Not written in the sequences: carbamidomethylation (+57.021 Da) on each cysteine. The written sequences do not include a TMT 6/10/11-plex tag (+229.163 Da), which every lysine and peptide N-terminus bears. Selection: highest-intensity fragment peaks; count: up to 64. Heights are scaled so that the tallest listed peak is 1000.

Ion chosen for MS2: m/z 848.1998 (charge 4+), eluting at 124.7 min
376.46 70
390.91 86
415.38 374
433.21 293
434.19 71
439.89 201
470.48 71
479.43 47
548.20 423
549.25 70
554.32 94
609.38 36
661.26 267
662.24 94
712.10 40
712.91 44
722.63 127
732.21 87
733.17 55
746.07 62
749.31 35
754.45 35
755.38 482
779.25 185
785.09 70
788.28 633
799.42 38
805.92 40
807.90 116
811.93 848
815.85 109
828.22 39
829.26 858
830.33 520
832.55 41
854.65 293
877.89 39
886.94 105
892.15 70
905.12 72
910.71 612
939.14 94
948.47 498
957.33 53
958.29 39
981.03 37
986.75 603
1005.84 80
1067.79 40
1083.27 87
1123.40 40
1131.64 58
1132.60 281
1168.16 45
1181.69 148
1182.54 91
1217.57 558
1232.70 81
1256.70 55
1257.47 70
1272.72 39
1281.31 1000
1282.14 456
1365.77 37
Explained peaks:
390.91 b5-98^2+
415.38 y6^2+ or y2-18
433.21 y2
434.19 y2 M+1
439.89 b5^2+
548.20 y3
549.25 y3 M+1
554.32 b3-98
609.38 b8^2+
661.26 y4
662.24 y4 M+1
722.63 b16-98^3+
732.21 y5 or b4-17
749.31 b4
755.38 b16^3+ or b17-98^3+
779.25 b18-98^3+
788.28 b17^3+
807.90 b11^2+ or b12-98^2+
811.93 b18^3+
829.26 y6
830.33 y6 M+1
854.65 b19^3+
886.94 b20^3+
910.71 b21^3+
948.47 b22^3+
986.75 b23^3+
1083.27 b16-98^2+
1168.16 b18-98^2+
1181.69 b17^2+
1217.57 b8
1281.31 b19^2+
Possible sequences:
* RVS[Phospho]PEPELQLRPYQMEVAQPALDGK (prob. 99%)
Theoretical neutral mass: 3388.7620 Da
Cleavages seen: 10 of 24
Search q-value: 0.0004
Taxon: Mus musculus

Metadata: The sample material stems from Mus musculus. Sample conditions: strain: Collaborative Cross strains (mixed in multiplex); material: liver; treatment: fasted 6 hours; extract: Fe-NTA phosphopeptide enrichment; multiplexed samples: male and female mice of 58 Collaborative Cross strains plus pooled reference. The digest was prepared with trypsin. Precursor fragmentation: CID. Expect fragment mass errors of up to 0.5 m/z.